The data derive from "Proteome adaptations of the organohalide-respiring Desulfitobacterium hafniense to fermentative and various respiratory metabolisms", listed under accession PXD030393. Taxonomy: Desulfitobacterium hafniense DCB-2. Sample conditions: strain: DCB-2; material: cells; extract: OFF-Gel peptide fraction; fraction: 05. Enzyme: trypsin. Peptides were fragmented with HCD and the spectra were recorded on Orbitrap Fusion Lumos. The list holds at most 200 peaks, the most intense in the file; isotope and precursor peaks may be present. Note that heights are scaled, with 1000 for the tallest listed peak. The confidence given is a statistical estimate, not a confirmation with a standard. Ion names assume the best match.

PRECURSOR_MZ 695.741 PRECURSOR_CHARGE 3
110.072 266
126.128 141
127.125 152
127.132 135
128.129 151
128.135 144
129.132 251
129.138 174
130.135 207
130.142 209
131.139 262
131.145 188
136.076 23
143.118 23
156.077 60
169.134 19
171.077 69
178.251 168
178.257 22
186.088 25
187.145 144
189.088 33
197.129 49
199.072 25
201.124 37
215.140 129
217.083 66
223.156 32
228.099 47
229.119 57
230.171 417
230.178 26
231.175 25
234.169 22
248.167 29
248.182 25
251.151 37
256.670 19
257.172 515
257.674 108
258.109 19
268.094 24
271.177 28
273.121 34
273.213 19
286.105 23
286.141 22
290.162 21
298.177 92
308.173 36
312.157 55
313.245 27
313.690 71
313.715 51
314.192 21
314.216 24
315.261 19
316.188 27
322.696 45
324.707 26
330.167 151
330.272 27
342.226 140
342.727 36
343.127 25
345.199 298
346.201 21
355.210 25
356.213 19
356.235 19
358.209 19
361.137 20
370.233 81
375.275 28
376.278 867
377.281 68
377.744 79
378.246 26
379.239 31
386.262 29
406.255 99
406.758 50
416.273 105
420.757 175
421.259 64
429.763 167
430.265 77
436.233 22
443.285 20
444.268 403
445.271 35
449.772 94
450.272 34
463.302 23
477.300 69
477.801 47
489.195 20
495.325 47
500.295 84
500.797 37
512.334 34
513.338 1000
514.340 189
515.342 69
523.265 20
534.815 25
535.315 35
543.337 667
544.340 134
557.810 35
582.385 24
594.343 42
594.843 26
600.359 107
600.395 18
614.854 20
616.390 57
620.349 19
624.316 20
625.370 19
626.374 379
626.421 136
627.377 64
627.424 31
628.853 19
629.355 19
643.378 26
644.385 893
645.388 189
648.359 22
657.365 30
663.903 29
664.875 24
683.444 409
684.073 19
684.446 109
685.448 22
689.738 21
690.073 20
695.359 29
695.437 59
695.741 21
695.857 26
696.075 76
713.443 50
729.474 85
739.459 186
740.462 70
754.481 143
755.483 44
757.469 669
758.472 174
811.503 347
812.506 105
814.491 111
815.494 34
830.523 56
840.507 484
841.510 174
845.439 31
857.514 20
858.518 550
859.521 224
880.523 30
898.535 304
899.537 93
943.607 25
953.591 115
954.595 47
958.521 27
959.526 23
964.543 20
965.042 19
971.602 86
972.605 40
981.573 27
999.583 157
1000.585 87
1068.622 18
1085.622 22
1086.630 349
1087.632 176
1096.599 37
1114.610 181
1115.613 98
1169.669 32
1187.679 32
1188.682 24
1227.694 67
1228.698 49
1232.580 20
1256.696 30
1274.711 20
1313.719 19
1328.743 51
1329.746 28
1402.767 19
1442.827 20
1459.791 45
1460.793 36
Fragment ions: 513.338 [y2], 644.385 [b4], 376.278 [y1], 757.469 [b5], 543.337 [b3], 858.518 [b6], 257.172 [y2++], 840.507 [b6-H2O], 230.171 [cleaved tag], 683.444 [y4], 444.268 [b2], 626.374 [b4-H2O], 1086.630 [b8], 811.503 [y6], 898.535 [y7], 345.199 [b1], 110.072 [imm(H)], 131.139 [reporter ion], 129.132 [reporter ion], 859.521 [b6 13C], 130.142 [reporter ion], 130.135 [reporter ion], 645.388 [b4 13C], 514.340 [y2 13C], 131.145 [reporter ion], 739.459 [b5-H2O], 1114.610 [y9], 1087.632 [b8 13C], 841.510 [b6-H2O 13C], 129.138 [reporter ion], 758.472 [b5 13C], 999.583 [y8], 127.125 [reporter ion], 128.129 [reporter ion], 330.167 [internal-TLD], 187.145 [internal-TL-CO], 128.135 [reporter ion], 754.481 [y5], 126.128 [reporter ion], 342.226 [y4++], 626.421 [y3], 127.132 [reporter ion], 544.340 [b3 13C], 215.140 [internal-TL], 953.591 [b7-H2O], 684.446 [y4 13C], 257.674 [y2++ 13C], 812.506 [y6 13C], 416.273 [a2], 406.255 [y6++], 1115.613 [y9 13C], 449.772 [y7++], 899.537 [y7 13C], 298.177 [internal-TLT-H2O], 1000.585 [y8 13C], 971.602 [b7], 729.474 [a5], 500.295 [y8++], 377.744 [y5++], 740.462 [b5-H2O 13C], 171.077 [internal-TS-H2O], 515.342 [y2 13C2], 377.281 [y1 13C], 1227.694 [y10], 217.083 [internal-DT], 627.377 [b4-H2O 13C], 616.390 [a4], 229.119 [internal-LD], 830.523 [a6], 312.157 [internal-TLD-H2O], 313.715 [y3++], 1328.743 [y11], 406.758 [y6++ 13C], 197.129 [internal-TL-H2O], 1228.698 [y10 13C], 954.595 [b7-H2O 13C], 495.325 [y2-H2O], 1459.791 [b13], 755.483 [y5 13C], 972.605 [b7 13C], 500.797 [y8++ 13C], 1096.599 [y9-H2O], 201.124 [internal-VT], 251.151 [internal-LH], 342.727 [y4++ 13C], 1460.793 [b13 13C], 308.173 [internal-GLH], 445.271 [b2 13C], 557.810 [y9++], 450.272 [y7++ 13C], 273.121 [internal-SGAG], 189.088 [internal-TS], 1169.669 [b9-H2O], 223.156 [internal-LH-CO], 1187.679 [b9], 627.424 [y3 13C], 880.523 [y7-H2O], 1256.696 [b10-H2O], 1329.746 [y11 13C], 316.188 [internal-TLT], 981.573 [y8-H2O], 378.246 [y5++ 13C], 199.072 [internal-DT-H2O], 186.088 [internal-GAG], 231.175 [cleaved tag 13C], 943.607 [a7], 664.875 [y11++], 314.216 [y3++ 13C], 1188.682 [b9 13C], 685.448 [y4 13C2], 695.741 [p+++], 689.738 [p-H2O+++], 346.201 [b1 13C], 361.137 [internal-DTSG], 690.073 [p-H2O+++ 13C], 1274.711 [b10], 1402.767 [b12], 1313.719 [b11-H2O], 1068.622 [b8-H2O]
Peptide candidates:
1. (+229.16)-DVVTLTLDTSGAGLHK(+229.16) | 0.50
2. (+229.16)-DVVTLTIDTSGAGLHK(+229.16) | 0.50
The sequence fits with Ile and with Leu.